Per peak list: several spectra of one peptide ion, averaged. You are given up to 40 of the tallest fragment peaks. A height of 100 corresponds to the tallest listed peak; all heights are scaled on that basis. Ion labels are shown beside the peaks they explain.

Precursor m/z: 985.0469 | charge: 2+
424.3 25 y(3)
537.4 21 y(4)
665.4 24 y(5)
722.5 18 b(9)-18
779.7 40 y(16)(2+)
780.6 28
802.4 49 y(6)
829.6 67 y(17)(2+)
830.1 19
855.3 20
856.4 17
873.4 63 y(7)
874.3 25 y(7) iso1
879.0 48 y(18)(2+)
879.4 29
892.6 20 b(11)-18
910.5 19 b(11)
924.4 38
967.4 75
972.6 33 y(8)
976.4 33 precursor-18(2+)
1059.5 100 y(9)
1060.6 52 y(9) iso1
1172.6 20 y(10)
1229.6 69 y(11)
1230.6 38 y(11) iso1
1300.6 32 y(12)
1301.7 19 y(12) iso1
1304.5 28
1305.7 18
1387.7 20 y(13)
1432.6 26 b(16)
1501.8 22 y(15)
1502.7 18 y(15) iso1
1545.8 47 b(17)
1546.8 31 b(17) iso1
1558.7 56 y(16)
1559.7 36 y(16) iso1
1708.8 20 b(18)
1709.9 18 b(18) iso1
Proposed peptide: VLVVGGGSAGISVAHQIYNK, probability 99%
Calculated monoisotopic mass: 1968.0793 Da | Cleavages seen: 16 of 19 | From protein: Sulfide:quinone oxidoreductase, mitochondrial (hmt2, O94284) | Residues: 31-50 | Residues the ladder does not order: V1-L2, N19-K20

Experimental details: Organism: Schizosaccharomyces pombe. These are CID spectra. The fragment scans are low resolution (about ±0.5 m/z).